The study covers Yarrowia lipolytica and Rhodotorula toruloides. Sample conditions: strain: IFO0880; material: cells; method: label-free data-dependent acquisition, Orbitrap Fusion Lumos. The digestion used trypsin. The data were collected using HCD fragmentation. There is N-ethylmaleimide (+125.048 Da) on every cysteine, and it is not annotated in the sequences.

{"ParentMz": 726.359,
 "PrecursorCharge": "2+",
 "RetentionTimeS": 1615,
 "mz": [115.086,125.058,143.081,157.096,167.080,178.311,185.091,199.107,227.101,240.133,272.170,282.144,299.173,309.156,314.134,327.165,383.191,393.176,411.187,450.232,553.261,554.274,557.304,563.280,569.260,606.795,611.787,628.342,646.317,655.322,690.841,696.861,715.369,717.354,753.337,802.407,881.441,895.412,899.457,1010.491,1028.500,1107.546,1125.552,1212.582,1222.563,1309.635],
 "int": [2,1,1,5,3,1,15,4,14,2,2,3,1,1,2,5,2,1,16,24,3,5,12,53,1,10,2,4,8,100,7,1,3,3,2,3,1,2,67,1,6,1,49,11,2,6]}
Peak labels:
272.170	y2
557.304	y5
628.342	y6
715.369	y7
802.407	y8
899.457	y9
450.232	y9²⁺
1028.500	y10
1125.552	y11
563.280	y11²⁺
1212.582	y12
606.795	y12²⁺
1309.635	y13
655.322	y13²⁺
690.841	y14²⁺
143.081	b2
240.133	b3
327.165	b4
553.261	b6
895.412	b10
881.441	y9-H2O
1010.491	y10-H2O
1107.546	y11-H2O
554.274	y11-H2O²⁺
646.317	y13-H2O²⁺
309.156	b4-H2O
115.086	a2
299.173	a4
717.354	precursor-H2O²⁺
157.096	internal-PS-CO
167.080	internal-PS-H2O
185.091	internal-PS
199.107	internal-TP
227.101	internal-PE
282.144	internal-PSP
314.134	internal-SPE
383.191	internal-PSTP
411.187	internal-PSPE
Candidate peptides:
#1 AAPSPEPSSAPSTPR (99%)
Modifications: none
Molecular formula: C61H98N18O23
Monoisotopic mass: 1450.7052 Da
Matched intensity: 97%
Backbone bonds with an ion: 11 of 14
Species: Rhodotorula toruloides
Neutral mass: 1450.703 Da
Stretches of unproven order: P11-T13, P14-R15